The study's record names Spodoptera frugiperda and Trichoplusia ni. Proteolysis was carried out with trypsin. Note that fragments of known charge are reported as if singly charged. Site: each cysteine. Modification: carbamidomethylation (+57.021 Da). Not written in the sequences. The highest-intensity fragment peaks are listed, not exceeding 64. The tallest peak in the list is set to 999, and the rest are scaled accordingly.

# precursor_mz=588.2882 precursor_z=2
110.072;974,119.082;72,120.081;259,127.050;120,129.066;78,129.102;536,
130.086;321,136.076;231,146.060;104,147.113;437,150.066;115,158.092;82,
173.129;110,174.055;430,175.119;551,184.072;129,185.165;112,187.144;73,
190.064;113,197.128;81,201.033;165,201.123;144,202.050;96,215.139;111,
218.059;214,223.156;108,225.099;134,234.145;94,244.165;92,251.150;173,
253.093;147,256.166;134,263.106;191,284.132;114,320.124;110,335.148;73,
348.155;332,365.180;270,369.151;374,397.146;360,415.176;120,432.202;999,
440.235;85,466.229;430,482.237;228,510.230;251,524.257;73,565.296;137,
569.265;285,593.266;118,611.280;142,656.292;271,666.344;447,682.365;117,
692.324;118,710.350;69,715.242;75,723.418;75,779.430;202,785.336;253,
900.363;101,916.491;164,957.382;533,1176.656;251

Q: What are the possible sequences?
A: {"GSDHLTVTW[Dioxidation]K": "90%"}

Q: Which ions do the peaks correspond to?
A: immonium H at 110.072; b2-H2O at 127.050; y1-H2O at 129.102; y1-NH3 at 130.086; y1 at 147.113; y2-NH3 at 348.155; y2 at 365.180; a4 at 369.151; b4 at 397.146; y3 at 466.229; a5 at 482.237; b5 at 510.230; y4 at 565.296; b6-H2O at 593.266; b6 at 611.280; y5 at 666.344; b7 at 710.350; y6 at 779.430; y7 at 916.491

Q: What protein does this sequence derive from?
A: Transcription elongation factor SPT6 (LOC126911992, A0A9R0F0C7, Spodoptera frugiperda), residues 1362 to 1371; the same sequence is also encoded elsewhere (other genes: 3).

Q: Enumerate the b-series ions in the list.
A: b4, b5, b6 and b7.

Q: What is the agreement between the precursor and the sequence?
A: The calculated value is m/z 588.2882, and the resulting error is 0.0 ppm.

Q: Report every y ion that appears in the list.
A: y1, y2, y3, y4, y5, y6 and y7.